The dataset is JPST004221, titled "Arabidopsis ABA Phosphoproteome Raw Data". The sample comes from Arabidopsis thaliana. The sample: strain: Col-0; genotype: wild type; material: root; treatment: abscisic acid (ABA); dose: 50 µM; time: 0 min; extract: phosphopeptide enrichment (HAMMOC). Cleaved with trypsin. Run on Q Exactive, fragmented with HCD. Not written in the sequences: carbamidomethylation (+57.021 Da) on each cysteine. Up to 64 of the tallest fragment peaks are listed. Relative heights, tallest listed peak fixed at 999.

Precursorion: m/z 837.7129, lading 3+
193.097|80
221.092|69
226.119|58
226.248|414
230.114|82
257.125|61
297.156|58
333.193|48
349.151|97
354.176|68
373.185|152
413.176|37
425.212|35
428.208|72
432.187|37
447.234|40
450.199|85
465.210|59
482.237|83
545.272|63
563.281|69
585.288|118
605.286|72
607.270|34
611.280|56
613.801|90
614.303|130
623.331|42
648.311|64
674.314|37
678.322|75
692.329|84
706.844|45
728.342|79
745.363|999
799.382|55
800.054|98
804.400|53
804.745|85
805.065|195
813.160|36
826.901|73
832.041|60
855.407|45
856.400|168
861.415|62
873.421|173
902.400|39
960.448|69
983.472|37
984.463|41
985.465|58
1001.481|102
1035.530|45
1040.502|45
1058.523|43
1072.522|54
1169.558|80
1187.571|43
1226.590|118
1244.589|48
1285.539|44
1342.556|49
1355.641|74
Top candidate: GYQTLES(ph)PTVEGPAQQPSNNWK
Chance of being right: 0.95
Cleavages seen: 16 of 21
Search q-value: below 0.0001
Measured neutral mass: 2510.117 Da
Fragment matches: 745.363 (y6), 873.421 (y7), 856.400 (y7-NH3), 373.185 (y6²⁺), 614.303 (y11²⁺+i), 585.288 (y10²⁺), 1226.590 (y11), 1001.481 (y8), 349.151 (b3), 613.801 (y11²⁺), 450.199 (b4), 692.329 (b6), 230.114 (internal-QT), 193.097 (a2), 728.342 (y6-NH3), 678.322 (y12²⁺), 1355.641 (y12), 826.901 (y15²⁺), 605.286 (y11-NH3²⁺), 428.208 (y7-H2O²⁺), 563.281 (b5), 221.092 (b2), 354.176 (internal-QQP), 648.311 (y5), 545.272 (b5-H2O), 861.415 (y16-H3PO4²⁺), 257.125 (internal-QQ), 832.041 (prec-NH3³⁺), 226.119 (internal-QP), 297.156 (internal-PAQ), 1072.522 (y9), 1342.556 (b12), 333.193 (y2), 1244.589 (b12-H3PO4), 855.407 (y7-H2O), 1285.539 (b11), 1058.523 (b10-H3PO4), 447.234 (y3), 674.314 (b6-H2O), 983.472 (y8-H2O), 432.187 (b4-H2O), 413.176 (internal-PSNN), 425.212 (internal-PAQQ)